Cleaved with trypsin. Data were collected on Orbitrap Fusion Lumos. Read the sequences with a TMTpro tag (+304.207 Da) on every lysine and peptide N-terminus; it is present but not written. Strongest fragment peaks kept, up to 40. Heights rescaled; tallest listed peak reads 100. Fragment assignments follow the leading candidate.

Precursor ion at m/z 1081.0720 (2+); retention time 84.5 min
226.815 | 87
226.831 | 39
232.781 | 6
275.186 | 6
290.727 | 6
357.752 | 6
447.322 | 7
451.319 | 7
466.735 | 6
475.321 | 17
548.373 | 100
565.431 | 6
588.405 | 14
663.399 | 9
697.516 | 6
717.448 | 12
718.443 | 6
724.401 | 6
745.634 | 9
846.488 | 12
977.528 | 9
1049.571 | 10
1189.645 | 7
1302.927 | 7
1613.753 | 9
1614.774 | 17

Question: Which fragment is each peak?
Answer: y1 +K at 451.319, y2 +P at 548.373, y3 +D at 663.399, b2 +GL at 475.321, b3 +I at 588.405, b4 +E at 717.448, b5 +E at 846.488, b6 +M at 977.528, b12 at 1613.753, a2 at 447.322

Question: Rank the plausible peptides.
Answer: GLIEEMASAYEDPK, 0.99

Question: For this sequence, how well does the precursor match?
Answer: The calculated value is m/z 1081.0708, and the resulting error is +1.1 ppm.

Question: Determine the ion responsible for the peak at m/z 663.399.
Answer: The identity of the m/z 663.399 peak is y3: the last 3 residues (DPK), charge 1+.